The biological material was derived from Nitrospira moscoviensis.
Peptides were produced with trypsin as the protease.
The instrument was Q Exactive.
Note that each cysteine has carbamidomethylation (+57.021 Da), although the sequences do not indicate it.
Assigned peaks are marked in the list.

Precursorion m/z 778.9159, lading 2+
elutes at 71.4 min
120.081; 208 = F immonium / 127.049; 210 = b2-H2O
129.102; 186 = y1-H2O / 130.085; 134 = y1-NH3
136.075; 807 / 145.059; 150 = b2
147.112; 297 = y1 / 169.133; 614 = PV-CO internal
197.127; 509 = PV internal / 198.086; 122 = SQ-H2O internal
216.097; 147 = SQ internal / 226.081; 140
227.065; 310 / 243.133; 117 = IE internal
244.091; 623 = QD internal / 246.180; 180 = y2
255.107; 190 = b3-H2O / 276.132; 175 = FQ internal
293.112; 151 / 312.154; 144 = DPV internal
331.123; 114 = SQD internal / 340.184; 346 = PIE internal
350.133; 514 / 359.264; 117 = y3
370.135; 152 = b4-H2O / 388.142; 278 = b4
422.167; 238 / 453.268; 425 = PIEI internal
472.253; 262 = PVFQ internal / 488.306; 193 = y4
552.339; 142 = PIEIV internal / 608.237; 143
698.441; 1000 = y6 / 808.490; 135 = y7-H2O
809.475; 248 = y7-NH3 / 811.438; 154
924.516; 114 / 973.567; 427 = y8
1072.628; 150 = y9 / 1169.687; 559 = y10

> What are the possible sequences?
GSQDPVFQPIEIVK
Confidence: very high